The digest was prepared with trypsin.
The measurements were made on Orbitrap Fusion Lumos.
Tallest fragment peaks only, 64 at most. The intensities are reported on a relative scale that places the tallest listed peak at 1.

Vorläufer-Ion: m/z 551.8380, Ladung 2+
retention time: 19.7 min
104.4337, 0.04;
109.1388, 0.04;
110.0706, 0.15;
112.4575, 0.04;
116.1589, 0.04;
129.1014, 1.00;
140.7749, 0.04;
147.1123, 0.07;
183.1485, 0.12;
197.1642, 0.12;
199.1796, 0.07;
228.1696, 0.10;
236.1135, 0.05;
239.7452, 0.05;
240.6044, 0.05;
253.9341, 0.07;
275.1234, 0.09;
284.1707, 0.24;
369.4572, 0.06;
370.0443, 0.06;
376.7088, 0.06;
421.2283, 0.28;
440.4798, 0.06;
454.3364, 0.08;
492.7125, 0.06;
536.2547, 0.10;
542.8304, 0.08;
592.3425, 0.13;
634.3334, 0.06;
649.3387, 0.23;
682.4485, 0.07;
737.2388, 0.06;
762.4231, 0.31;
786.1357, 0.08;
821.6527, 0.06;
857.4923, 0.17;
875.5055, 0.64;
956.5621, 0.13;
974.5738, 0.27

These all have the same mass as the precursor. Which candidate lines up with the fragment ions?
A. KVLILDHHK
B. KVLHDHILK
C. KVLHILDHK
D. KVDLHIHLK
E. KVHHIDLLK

Best fit: A
Matching b and y ions: 12 for A, 6 for B, 7 for C, 5 for D and 5 for E.

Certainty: 99%
Marked peaks: imm H = 110.0706 | y1-H2O = 129.1014 | y1 = 147.1123 | b2 = 228.1696 | int(HH) = 275.1234 | y2 = 284.1707 | y3 = 421.2283 | b4 = 454.3364 | y4 = 536.2547 | parent-H2O²⁺ = 542.8304 | y5 = 649.3387 | b6 = 682.4485 | y6 = 762.4231 | y7-H2O = 857.4923 | y7 = 875.5055 | b8 = 956.5621 | y8 = 974.5738